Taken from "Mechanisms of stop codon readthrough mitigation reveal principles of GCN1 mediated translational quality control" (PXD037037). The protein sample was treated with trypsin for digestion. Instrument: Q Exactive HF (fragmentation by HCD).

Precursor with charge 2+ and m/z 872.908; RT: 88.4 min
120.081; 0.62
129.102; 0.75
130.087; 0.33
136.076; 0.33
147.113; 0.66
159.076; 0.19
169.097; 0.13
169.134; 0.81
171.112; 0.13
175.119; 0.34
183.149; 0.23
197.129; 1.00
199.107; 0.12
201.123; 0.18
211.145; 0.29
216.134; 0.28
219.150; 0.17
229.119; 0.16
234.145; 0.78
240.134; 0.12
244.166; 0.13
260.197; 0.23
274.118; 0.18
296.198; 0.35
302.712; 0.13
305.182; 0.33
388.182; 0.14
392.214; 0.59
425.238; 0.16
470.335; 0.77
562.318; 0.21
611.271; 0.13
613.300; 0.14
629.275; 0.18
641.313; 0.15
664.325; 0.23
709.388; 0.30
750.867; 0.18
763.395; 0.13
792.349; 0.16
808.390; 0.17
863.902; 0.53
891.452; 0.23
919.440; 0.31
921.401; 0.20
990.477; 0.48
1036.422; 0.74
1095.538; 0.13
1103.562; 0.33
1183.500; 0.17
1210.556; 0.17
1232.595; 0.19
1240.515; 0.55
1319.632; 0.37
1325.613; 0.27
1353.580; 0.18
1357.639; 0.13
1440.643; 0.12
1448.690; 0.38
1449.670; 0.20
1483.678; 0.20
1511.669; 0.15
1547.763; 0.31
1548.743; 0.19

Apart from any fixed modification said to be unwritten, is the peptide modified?
None.

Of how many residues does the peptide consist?
Its length is 19 residues.

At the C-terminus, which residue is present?
Lysine, written K.

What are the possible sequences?
SAQTFDGFGAVSGGGATSK
Confidence in the match: highly likely

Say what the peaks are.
{"120.081": "imm. F", "129.102": "y1-18", "130.087": "y1-17", "147.113": "y1", "159.076": "b2", "216.134": "y2-18", "234.145": "y2", "388.182": "b4", "664.325": "y8", "763.395": "y9", "863.902": "precursor-18^2", "891.452": "y11", "1095.538": "y13", "1210.556": "y14", "1357.639": "y15", "1483.678": "a17", "1511.669": "b17"}
Further peaks fit a co-eluting peptide: EDREYVEDFGLSASK (2+), giving y3 305.182, y4 392.214, y6 562.318, y7 709.388, b6 792.349, b8 1036.422, b10 1240.515